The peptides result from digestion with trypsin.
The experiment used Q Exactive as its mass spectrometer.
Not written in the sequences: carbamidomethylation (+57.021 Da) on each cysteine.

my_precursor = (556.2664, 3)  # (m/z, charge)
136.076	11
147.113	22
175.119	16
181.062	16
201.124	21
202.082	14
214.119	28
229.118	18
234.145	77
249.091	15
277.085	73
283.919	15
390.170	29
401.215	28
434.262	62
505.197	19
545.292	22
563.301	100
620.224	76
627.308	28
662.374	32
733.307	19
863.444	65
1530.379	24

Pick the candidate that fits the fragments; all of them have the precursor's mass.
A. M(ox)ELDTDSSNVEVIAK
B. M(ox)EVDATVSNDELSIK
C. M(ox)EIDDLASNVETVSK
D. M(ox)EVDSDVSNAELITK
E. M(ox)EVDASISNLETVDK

C fits best.

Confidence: very high
Identified fragments: {"563.301": "y5", "234.145": "y2", "620.224": "b5", "277.085": "b2", "863.444": "y8", "434.262": "y4", "662.374": "y6", "390.170": "b3", "214.119": "int. NV", "147.113": "y1", "545.292": "y5-H2O", "201.124": "int. TV", "733.307": "b6", "505.197": "b4", "229.118": "int. ID", "249.091": "a2", "202.082": "int. SN"}